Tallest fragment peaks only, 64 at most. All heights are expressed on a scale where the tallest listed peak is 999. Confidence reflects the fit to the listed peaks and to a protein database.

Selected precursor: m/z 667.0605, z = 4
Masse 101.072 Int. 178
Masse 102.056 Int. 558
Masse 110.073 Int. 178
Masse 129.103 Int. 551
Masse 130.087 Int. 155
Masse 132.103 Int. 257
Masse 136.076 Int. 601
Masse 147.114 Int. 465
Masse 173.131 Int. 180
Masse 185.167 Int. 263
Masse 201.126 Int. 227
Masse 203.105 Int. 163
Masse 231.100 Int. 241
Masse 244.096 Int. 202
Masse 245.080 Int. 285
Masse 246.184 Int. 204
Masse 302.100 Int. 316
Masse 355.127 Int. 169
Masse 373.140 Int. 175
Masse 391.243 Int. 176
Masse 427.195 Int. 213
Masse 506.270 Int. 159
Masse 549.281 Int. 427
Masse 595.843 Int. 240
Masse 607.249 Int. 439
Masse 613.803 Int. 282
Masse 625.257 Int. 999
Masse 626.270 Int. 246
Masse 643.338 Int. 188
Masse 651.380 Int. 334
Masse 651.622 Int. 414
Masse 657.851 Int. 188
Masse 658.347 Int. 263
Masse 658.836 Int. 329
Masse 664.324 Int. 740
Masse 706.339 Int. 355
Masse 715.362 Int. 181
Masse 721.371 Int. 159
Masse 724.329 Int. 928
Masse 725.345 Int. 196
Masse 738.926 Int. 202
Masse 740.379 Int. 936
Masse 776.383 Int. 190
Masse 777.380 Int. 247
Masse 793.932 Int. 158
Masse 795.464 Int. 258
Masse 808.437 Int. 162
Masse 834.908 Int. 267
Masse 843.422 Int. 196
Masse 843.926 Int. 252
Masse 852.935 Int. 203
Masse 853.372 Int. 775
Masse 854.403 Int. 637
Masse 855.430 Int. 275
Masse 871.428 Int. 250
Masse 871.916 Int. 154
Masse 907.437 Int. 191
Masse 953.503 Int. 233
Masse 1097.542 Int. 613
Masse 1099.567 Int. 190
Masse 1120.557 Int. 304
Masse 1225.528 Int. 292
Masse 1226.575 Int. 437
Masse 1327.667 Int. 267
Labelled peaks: 102.056 [E immonium] | 110.073 [H immonium] | 129.103 [y1-H2O] | 130.087 [y1-NH3] | 147.114 [y1] | 173.131 [internal TV-CO] | 201.126 [internal TV] | 203.105 [internal TE-CO] | 231.100 [internal TE] | 244.096 [internal AGD] | 245.080 [internal DE] | 302.100 [internal GDE] | 373.140 [internal EAGD] | 391.243 [y3] | 427.195 [b8^2] | 506.270 [y4] | 549.281 [y10^2] | 607.249 [b6-H2O] | 613.803 [y11^2] | 625.257 [b6] | 664.324 [y12^2] | 724.329 [b7] | 740.379 [y6] | 776.383 [y14-H2O^2] | 853.372 [b8] | 854.403 [y7] | 953.503 [y8] | 1097.542 [y10] | 1226.575 [y11]
Possible sequences: {"VHDGDTVEAGDELTEGSVNPHDMLK": "99%"}
Modifications: none
Molecular formula: C110H173N31O44S
Monoisotopic mass: 2664.1973 Da
Error: +5.8 ppm
Explained intensity: 58%
Bonds covered: 12 of 24
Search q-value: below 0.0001
Protein's organism: Acididesulfobacillus acetoxydans
Neutral mass: 2664.213 Da

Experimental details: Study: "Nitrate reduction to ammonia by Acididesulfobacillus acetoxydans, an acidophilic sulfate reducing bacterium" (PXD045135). Sample from Acididesulfobacillus acetoxydans. Experimental condition: strain: DSM 29876; material: cells; medium: anoxic basal medium with glycerol and yeast extract; time: mid-exponential phase; treatment: nitrate as electron acceptor (20 mM nitrate). The peptides come from proteins digested with trypsin. Instrument used: Orbitrap Exploris 480. Fragmentation used: HCD.